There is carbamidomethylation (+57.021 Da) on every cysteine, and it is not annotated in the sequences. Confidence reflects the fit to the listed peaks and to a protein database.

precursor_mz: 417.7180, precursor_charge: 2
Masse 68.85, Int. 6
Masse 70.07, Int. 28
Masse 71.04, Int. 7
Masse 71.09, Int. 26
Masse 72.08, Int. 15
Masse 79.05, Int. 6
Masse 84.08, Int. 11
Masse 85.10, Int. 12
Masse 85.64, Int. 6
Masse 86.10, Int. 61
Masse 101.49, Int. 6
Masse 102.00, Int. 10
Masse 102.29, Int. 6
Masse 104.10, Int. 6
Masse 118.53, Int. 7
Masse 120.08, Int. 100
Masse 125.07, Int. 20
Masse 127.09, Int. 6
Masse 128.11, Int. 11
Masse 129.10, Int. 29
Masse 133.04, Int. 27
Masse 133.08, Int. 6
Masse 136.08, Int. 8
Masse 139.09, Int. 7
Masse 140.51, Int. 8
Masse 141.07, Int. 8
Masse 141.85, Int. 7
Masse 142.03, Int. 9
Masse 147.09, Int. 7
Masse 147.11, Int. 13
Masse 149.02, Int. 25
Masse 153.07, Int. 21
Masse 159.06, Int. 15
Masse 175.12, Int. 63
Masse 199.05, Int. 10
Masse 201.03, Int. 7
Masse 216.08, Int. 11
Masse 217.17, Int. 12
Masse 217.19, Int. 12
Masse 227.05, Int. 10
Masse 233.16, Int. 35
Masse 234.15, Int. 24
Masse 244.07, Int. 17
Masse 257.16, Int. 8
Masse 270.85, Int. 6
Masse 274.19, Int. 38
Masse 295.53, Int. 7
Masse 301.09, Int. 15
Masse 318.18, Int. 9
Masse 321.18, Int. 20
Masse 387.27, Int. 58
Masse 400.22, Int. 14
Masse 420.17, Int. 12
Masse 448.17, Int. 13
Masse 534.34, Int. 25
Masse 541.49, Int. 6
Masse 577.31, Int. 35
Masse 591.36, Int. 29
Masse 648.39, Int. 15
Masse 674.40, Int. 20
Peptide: [+26.0157]-CGGFLVR (85%)
PTMs: an acetaldehyde adduct on the N-terminus
Calculated monoisotopic mass: 833.4218 Da
Precursor mass error: -0.4 ppm
Share of listed intensity explained: 49%
Backbone bonds with an ion: 6 of 6
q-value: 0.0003
Order not shown by the fragments: none
Annotated peaks:
72.08 → imm(V)
86.10 → imm(L/I)
120.08 → imm(F)
133.04 → imm(C(cam))
159.06 → a1
175.12 → y1
216.08 → a2
244.07 → b2
257.16 → y2-NH3
274.19 → y2
301.09 → b3
318.18 → int(GFL)
387.27 → y3
420.17 → a4
448.17 → b4
534.34 → y4
591.36 → y5
648.39 → y6

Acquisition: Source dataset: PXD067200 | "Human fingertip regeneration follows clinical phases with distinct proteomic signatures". Sample organism: Homo sapiens. The sample: material: wound fluid; clinical group: fingertip amputation wound; treatment: silicone finger cap. Digestion protease: trypsin. The experiment used Q Exactive HF as its mass spectrometer.